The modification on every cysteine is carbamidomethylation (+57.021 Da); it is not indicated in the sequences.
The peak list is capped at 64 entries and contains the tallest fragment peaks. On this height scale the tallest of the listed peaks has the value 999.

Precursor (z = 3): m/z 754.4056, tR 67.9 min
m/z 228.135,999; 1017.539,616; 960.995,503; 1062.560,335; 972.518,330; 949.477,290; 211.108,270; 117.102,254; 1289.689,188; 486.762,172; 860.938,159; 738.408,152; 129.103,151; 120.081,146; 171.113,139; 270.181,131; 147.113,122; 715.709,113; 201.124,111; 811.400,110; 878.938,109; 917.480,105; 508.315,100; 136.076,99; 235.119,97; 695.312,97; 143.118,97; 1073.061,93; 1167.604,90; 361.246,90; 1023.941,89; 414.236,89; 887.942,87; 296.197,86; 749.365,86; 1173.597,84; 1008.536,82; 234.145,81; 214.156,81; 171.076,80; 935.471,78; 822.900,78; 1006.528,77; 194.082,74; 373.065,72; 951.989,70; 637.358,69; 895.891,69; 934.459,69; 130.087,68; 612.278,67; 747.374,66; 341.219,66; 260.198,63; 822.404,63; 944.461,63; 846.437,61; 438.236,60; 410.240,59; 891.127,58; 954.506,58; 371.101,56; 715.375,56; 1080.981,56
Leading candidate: VQISLVQYSRDPHTEFTLK, 99%
Bond coverage: 14 of 18
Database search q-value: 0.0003
From protein: Collagen alpha-1(XII) chain (Col12a1, Q60847)
Precursor neutral mass: 2260.195 Da
Stretches of unproven order: V1-Q2, Y8-D11
Fragment annotation:
y1: 147.113
y2: 260.198
y3: 361.246
y4: 508.315
y5: 637.358
y6: 738.408
y7^2+: 438.236
y8: 972.518
y8^2+: 486.762
y12^2+: 747.374
y13^2+: 811.400
y14^2+: 860.938
y15^2+: 917.480
y16^2+: 960.995
y17^2+: 1017.539
b2: 228.135
b3: 341.219
b11: 1289.689
y1-H2O: 129.103
y1-NH3: 130.087
y8-H2O: 954.506
y16-H2O^2+: 951.989
y17-H2O^2+: 1008.536
y18-NH3^2+: 1073.061
b2-NH3: 211.108
b4-H2O: 410.240
int(IS): 201.124
int(PH): 235.119
int(PHTEF): 612.278
imm. F: 120.081
imm. Y: 136.076

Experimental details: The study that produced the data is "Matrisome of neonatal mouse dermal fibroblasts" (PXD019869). Origin (species): Mus musculus. Recorded for this sample: material: extracellular matrix deposited by neonatal dermal fibroblasts; genotype: wild type; extract: decellularized matrix, urea solubilized, deglycosylated, Lys-C/trypsin digest. enzyme=trypsin. Tandem mass spectra were obtained on LTQ Orbitrap Velos.